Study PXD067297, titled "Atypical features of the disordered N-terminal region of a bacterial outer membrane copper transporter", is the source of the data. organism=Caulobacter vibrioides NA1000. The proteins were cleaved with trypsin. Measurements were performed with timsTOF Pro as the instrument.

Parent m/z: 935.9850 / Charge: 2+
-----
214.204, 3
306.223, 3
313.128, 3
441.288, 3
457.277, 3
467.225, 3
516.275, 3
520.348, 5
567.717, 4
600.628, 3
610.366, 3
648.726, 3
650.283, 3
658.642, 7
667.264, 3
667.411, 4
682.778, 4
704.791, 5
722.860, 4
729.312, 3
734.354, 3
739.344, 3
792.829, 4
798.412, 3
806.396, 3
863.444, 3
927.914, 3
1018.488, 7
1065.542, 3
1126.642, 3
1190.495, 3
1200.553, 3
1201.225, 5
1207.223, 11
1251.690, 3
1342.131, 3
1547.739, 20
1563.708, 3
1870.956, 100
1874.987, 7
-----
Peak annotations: {"306.22": "b3-H2O", "520.35": "b5", "667.41": "b6", "806.40": "y6", "1018.49": "y8", "1065.54": "b10", "1547.74": "y13", "1870.96": "precursor"}
Interpretation: LPLPVFGEPDYPEEIR
Probability correct: 45%
Alternative assignments: another sequence or form (55%)